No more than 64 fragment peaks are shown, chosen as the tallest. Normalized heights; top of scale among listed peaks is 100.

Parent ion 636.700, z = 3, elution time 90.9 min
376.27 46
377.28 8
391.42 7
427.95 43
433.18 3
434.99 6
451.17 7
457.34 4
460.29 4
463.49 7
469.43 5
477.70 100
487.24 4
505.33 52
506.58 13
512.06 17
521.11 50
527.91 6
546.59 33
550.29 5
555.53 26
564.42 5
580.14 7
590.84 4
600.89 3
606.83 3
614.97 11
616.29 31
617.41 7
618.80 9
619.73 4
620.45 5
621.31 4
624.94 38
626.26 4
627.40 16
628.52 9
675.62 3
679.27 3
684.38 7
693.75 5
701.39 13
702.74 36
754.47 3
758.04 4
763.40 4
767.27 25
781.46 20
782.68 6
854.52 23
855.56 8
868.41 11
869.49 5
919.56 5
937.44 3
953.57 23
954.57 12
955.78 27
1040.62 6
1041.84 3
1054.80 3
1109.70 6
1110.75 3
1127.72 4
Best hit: [TMT6plex]-NLGIGK[Acetyl]VSSFEEK[TMT6plex] (very strong, 99%)
Modified residues: a TMT 6/10/11-plex tag on the N-terminus, acetylation on K6 and a TMT 6/10/11-plex tag on K13
Molecular formula: C80[13C]8H144N18[15N]2O26
Bonds covered: 9 of 12
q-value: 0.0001
Protein: Malate dehydrogenase, mitochondrial (MDH2, P40926)
Organism: Homo sapiens
Neutral mass: 1907.078 Da
Explained peaks: {"376.27": "y1", "377.28": "y1 M+1", "427.95": "b6^2+", "457.34": "b2", "505.33": "y2", "512.06": "b8-H2O^2+", "521.11": "b8^2+", "527.91": "y7^2+", "555.53": "b9-H2O^2+", "564.42": "b9^2+", "627.40": "b4", "684.38": "b5", "702.74": "b11^2+", "763.40": "y4-H2O", "767.27": "b12^2+", "781.46": "y4", "854.52": "b6", "855.56": "b6 M+1", "868.41": "y5", "869.49": "y5 M+1", "937.44": "y6-H2O", "953.57": "b7", "954.57": "b7 M+1", "1040.62": "b8", "1127.72": "b9"}

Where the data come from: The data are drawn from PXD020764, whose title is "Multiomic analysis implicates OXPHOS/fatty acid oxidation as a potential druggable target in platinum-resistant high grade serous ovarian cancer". The analysed material came from Homo sapiens. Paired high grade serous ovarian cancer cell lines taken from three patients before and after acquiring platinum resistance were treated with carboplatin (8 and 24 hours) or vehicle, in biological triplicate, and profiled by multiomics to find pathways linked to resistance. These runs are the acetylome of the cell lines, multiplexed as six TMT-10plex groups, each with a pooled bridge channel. Proteins were subjected to digestion with trypsin. Precursors were fragmented using CID; instrument: Orbitrap Fusion. Expect fragment mass errors of up to 0.5 m/z.